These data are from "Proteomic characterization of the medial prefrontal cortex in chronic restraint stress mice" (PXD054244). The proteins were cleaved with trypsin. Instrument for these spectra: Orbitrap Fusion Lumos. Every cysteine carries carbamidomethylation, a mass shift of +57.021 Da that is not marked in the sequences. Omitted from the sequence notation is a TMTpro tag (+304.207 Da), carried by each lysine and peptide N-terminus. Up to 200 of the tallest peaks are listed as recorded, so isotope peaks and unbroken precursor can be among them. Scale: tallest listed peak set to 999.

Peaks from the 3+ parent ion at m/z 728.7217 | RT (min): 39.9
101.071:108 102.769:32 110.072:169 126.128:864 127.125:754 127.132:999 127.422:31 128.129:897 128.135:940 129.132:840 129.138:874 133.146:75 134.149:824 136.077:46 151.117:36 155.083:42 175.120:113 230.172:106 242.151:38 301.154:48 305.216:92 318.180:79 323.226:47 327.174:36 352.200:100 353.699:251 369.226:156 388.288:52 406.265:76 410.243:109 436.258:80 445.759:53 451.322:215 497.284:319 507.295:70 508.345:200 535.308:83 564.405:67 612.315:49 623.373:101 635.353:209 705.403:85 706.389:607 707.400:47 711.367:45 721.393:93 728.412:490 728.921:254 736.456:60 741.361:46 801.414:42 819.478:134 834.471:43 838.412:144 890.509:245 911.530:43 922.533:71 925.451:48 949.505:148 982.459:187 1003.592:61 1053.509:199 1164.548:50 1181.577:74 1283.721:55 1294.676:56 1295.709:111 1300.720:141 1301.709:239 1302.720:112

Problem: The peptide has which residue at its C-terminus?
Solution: R, arginine.

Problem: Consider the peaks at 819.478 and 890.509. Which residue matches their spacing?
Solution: Peak-to-peak difference 71.031; matches alanine (A), residue mass 71.037.

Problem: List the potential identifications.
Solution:
1. MAQALALQAGSPEDGAPPR: 99%

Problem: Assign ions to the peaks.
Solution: 127.132 (reporter ion), 128.135 (reporter ion), 128.129 (reporter ion), 129.138 (reporter ion), 126.128 (reporter ion), 129.132 (reporter ion), 134.149 (reporter ion), 127.125 (reporter ion), 706.389 (b4), 497.284 (y5), 890.509 (b6), 635.353 (b3), 1053.509 (y11), 982.459 (y10), 369.226 (y3), 838.412 (y8), 819.478 (b5), 175.120 (y1), 101.071 (imm(Q)), 352.200 (y3-NH3), 305.216 (intact tag), 436.258 (b1), 133.146 (reporter ion), 1181.577 (y12), 507.295 (b2), 1003.592 (b7), 1164.548 (y12-NH3), 612.315 (y6), 925.451 (y9), 741.361 (y7), 242.151 (internal LQ)
Probably mixed in: TEWLDGK [z=2] - 451.322 (y1), 508.345 (y2), 535.308 (b2), 623.373 (y3), 721.393 (b3), 736.456 (y4), 834.471 (b4), 922.533 (y5), 949.505 (b5)